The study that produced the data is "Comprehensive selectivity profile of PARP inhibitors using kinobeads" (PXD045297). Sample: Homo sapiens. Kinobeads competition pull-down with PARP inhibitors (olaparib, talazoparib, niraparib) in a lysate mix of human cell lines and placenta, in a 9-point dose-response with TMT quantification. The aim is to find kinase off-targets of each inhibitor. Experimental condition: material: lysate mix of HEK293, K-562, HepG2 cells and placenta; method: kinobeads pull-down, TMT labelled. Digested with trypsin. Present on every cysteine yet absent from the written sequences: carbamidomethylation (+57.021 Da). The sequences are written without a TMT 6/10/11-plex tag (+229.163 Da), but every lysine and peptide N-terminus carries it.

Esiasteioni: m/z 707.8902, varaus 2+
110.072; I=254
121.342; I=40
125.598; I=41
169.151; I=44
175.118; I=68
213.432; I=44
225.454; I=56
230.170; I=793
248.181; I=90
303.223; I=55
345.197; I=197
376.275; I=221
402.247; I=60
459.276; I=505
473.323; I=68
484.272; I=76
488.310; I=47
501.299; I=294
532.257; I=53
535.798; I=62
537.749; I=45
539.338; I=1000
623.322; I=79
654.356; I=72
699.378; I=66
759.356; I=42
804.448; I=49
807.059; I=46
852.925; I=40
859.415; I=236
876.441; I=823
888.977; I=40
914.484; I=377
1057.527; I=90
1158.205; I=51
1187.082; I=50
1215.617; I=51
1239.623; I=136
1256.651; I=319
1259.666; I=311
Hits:
* DRPYDYK (prob. 95%)
Mods: only the fixed ones; Calculated monoisotopic mass: 1413.7658 Da; Precursor mass error: +0.0 ppm; Share of listed intensity explained: 59%; Cleavages seen: 4 of 6; Source protein: STE20-like serine/threonine-protein kinase (SLK, Q9H2G2); Location: 209-215; Protein's organism: Homo sapiens; Precursor neutral mass: 1413.766 Da; Stretches of unproven order: P3-D5
Peak annotations:
110.072; I=254 "none"
121.342; I=40 "none"
125.598; I=41 "none"
169.151; I=44 "none"
175.118; I=68 "none"
213.432; I=44 "none"
225.454; I=56 "none"
230.170; I=793 "whole tag"
248.181; I=90 "none"
303.223; I=55 "none"
345.197; I=197 "b1"
376.275; I=221 "y1"
402.247; I=60 "none"
459.276; I=505 "none"
473.323; I=68 "none"
484.272; I=76 "b2-NH3"
488.310; I=47 "none"
501.299; I=294 "b2"
532.257; I=53 "none"
535.798; I=62 "y6(2+)"
537.749; I=45 "none"
539.338; I=1000 "y2"
623.322; I=79 "none"
654.356; I=72 "none"
699.378; I=66 "prec-NH3(2+)"
759.356; I=42 "none"
804.448; I=49 "none"
807.059; I=46 "none"
852.925; I=40 "none"
859.415; I=236 "b5-NH3"
876.441; I=823 "b5"
888.977; I=40 "none"
914.484; I=377 "y5"
1057.527; I=90 "none"
1158.205; I=51 "none"
1187.082; I=50 "none"
1215.617; I=51 "none"
1239.623; I=136 "none"
1256.651; I=319 "none"
1259.666; I=311 "none"